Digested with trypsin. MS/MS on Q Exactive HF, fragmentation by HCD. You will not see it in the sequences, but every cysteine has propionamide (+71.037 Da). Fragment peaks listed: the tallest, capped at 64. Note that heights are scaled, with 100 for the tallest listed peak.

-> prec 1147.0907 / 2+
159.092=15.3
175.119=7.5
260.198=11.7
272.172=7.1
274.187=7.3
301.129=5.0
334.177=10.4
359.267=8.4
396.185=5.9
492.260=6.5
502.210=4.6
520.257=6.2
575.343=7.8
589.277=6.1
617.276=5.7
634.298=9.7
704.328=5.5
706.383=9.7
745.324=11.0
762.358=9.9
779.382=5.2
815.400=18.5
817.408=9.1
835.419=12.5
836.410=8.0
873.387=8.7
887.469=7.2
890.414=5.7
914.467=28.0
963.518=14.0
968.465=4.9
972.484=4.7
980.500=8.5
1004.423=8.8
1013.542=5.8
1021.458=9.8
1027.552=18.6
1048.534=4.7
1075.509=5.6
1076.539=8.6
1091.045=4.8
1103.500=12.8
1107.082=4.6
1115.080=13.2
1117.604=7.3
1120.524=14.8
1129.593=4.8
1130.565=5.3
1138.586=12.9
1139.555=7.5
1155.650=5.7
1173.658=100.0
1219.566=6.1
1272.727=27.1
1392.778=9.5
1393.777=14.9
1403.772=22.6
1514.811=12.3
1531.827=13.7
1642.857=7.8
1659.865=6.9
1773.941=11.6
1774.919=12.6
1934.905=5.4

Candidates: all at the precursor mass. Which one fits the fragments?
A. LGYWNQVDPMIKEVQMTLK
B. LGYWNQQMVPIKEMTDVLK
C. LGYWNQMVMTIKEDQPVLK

B

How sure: confident, 99%
Labelled peaks: 1173.658 (y10) | 1272.727 (y11) | 1403.772 (y12) | 159.092 (imm. W) | 1120.524 (b9) | 963.518 (y8) | 1531.827 (y13) | 1138.586 (p-NH3++) | 1103.500 (b9-NH3) | 835.419 (y7) | 1514.811 (y13-NH3) | 260.198 (y2) | 1773.941 (y15) | 745.324 (b6-NH3) | 334.177 (b3) | 762.358 (b6) | 1021.458 (b8) | 634.298 (b5) | 706.383 (y6) | 817.408 (y7-H2O) | 1004.423 (b8-NH3) | 873.387 (b7-NH3) | 980.500 (y16++) | 359.267 (y3) | 1642.857 (y14-NH3) | 575.343 (y5) | 887.469 (y15++) | 1659.865 (y14) | 492.260 (a4) | 520.257 (b4) | 617.276 (b5-NH3) | 1155.650 (y10-H2O) | 890.414 (b7) | 1934.905 (b16) | 301.129 (int(WN)) | 502.210 (int(NQQM))